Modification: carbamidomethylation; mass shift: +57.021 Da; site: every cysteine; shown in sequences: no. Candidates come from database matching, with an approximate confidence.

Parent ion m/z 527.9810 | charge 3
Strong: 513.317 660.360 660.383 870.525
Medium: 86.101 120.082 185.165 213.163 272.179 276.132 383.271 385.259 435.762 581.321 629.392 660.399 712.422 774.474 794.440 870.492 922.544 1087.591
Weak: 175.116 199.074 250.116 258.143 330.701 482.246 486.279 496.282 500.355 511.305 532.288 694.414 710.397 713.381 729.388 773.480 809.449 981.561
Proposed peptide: VLLGLSEPIFQLPR
Match confidence: very strong, 99%
Theoretical neutral mass: 1580.9290 Da
Precursor error: -5.0 ppm
Intensity explained: 54%
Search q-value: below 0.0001
Species: Homo sapiens
Interpreted peaks:
| m/z | ion |
|---|---|
| 120.082 | imm. F |
| 175.116 | y1+ |
| 185.165 | a2+ |
| 213.163 | b2+ |
| 330.701 | y5++ |
| 383.271 | b4+ |
| 385.259 | y3+ |
| 435.762 | y7++ |
| 496.282 | y4-NH3+ |
| 513.317 | y4+ |
| 660.383 | y5+ |
| 694.414 | b7-H2O+ |
| 712.422 | b7+ |
| 773.480 | y6+ |
| 870.525 | y7+ |
| 922.544 | b9+ |
| 981.561 | y8-H2O+ |

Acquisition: Species sampled: Homo sapiens. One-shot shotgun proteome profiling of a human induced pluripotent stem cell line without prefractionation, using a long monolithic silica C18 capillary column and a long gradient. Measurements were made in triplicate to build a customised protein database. Sample conditions: strain: 201B7 induced pluripotent stem cell line (passage 32); material: cell lysate tryptic digest. The enzyme used for digestion was trypsin. Mass spectrometer used: TripleTOF 5600.